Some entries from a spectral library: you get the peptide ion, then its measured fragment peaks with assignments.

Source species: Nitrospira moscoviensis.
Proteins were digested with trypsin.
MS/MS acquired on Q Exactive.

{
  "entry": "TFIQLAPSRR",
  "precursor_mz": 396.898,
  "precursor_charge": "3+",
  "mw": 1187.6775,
  "peak_list": [[221.127, 999, "a2"], [86.097, 751, "immonium L/I"], [120.080, 589, "immonium F"], [470.785, 558, "y8++"], [104.053, 472], [242.148, 329, "IQ internal"], [175.118, 321, "y1"], [191.971, 278], [414.242, 272, "y7++"], [663.378, 268], [101.071, 257, "immonium Q"], [173.960, 230], [199.976, 195], [405.732, 180, "y7-NH3++"], [382.953, 173], [249.122, 159, "b2"], [187.975, 158], [84.045, 145, "immonium Q-NH3"], [217.986, 135], [515.301, 134, "y4"], [129.102, 129], [131.118, 129], [498.276, 122, "y4-NH3"], [275.170, 112], [400.963, 109], [350.215, 108, "y6++"], [176.106, 98], [682.394, 93, "y6-NH3"], [276.134, 93], [225.122, 83], [130.064, 81], [169.965, 80], [405.240, 78, "y7-H2O++"], [229.986, 78], [214.155, 78, "IQ-CO internal"], [355.234, 75, "IQL internal"], [112.087, 75, "immonium R-NH3"], [258.147, 73], [459.291, 73], [388.253, 72]]
}
Probability correct: 99%

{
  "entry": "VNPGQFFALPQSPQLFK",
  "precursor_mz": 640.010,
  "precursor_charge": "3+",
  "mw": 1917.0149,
  "peak_list": [[944.515, 999, "y8"], [283.139, 767, "PGQ internal"], [226.117, 659, "PQ internal"], [632.373, 596, "y5"], [719.406, 563, "y6"], [472.761, 424, "y8++"], [1028.492, 362], [313.149, 333, "PQS internal"], [339.201, 327, "LPQ internal"], [865.426, 325], [214.117, 318, "b2"], [679.346, 297], [430.206, 288, "PGQF internal"], [643.318, 272, "b6"], [648.312, 254, "PGQFFA internal"], [294.179, 240, "y2"], [174.054, 238], [147.112, 190, "y1"], [651.345, 188, "PQSPQL internal"], [847.466, 185, "y7"], [175.118, 177], [169.096, 172], [172.107, 171], [295.141, 169, "FF internal"], [407.262, 163, "y3"], [197.091, 162, "b2-NH3"], [1165.555, 152], [633.385, 147], [626.290, 147, "b6-NH3"], [402.209, 146], [395.202, 144], [426.233, 142, "LPQS internal"], [136.075, 142], [198.122, 141, "PQ-CO internal"], [577.277, 138, "PGQFF internal"], [538.263, 137, "PQSPQ internal"], [861.428, 135, "b8"], [366.180, 133, "FFA internal"], [830.440, 126, "y7-NH3"], [159.090, 123]]
}
Probability correct: 99%